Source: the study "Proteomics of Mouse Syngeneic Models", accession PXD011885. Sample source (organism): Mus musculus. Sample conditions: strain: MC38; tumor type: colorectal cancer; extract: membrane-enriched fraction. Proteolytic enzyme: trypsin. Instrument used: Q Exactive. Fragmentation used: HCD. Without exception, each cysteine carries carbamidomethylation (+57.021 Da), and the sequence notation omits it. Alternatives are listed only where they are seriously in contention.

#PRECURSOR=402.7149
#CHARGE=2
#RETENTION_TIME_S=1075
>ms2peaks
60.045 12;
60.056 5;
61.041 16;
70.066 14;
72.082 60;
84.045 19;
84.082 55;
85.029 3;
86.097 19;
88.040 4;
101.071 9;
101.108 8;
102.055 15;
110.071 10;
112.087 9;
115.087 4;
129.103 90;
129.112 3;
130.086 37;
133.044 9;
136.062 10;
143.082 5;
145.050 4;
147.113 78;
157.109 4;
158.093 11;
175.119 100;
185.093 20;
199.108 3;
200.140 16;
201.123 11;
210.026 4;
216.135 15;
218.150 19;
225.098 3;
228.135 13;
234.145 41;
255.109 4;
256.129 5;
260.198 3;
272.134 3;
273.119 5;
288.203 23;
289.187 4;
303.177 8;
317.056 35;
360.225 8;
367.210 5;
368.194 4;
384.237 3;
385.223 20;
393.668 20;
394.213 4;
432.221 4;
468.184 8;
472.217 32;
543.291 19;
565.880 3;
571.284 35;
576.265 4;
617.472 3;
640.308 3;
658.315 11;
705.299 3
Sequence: REDAVSK - moderate, 70%
Annotated peaks: 147.113 y(1) | 234.145 y(2) | 472.217 b(4) | 571.284 b(5) | 658.315 b(6) | 129.103 y(1)-H2O | 130.086 y(1)-NH3 | 216.135 y(2)-H2O | 640.308 b(6)-H2O | 129.112 a(1) | 543.291 a(5) | 60.045 immonium S | 72.082 immonium V | 84.045 immonium E-H2O | 84.082 immonium K-NH3 | 88.040 immonium D | 101.108 immonium K | 102.055 immonium E | 112.087 immonium R-NH3